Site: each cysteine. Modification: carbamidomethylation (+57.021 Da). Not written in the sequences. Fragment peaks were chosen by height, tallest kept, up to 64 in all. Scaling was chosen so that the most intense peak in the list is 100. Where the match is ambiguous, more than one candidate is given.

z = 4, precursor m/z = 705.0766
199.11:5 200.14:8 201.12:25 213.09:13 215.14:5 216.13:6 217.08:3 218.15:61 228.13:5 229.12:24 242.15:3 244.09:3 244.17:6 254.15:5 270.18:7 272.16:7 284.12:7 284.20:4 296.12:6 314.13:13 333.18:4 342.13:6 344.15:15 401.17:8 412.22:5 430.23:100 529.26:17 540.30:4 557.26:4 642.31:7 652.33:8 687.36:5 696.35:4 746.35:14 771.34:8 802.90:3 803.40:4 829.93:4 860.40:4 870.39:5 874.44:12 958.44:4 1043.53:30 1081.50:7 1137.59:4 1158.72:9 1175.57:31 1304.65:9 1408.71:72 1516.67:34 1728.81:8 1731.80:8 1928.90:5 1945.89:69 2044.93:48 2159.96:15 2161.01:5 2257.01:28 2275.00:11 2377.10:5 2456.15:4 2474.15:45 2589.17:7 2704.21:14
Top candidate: not identified
Observed mass: 2816.277 Da

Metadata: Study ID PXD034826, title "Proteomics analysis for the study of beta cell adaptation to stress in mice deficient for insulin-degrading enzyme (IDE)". The sample derives from Mus musculus. The sample: strain: NOD; material: pancreatic islets. Digestion of the proteins employed trypsin. The measurements were made on timsTOF. The peak lists were processed by MaxQuant, which moves fragments of known charge to their 1+ m/z.